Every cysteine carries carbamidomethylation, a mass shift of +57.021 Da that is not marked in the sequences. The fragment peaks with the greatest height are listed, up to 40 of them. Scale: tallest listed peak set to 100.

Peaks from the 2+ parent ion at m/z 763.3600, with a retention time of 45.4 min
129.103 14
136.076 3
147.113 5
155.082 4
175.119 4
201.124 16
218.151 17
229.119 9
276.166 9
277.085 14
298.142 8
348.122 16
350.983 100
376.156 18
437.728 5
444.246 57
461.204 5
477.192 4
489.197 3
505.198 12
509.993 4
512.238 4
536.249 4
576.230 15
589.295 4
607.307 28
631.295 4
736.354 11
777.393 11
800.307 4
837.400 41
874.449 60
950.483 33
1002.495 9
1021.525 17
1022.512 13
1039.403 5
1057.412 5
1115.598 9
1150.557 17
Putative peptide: DLM[Oxidation]EALTEYPEAK
Probability: 99%
Elemental formula: C66H104N14O25S
Error: +2.4 ppm
Organism: Homo sapiens
Fragment assignments: 129.10 y1-H2O | 136.08 Y immonium | 147.11 y1 | 201.12 a2 | 218.15 y2 | 229.12 b2 | 277.09 int. M[Oxidation]E | 298.14 int. PEA | 348.12 int. M[Oxidation]EA | 376.16 b3 | 444.25 y4 | 461.20 int. LM[Oxidation]EA | 505.20 b4 | 512.24 b5-CH4SO | 576.23 b5 | 589.30 y5-H2O | 607.31 y5 | 736.35 y6 | 837.40 y7 | 950.48 y8 | 1021.53 y9 | 1150.56 y10

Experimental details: The material is from Homo sapiens. Fragmentation method: HCD.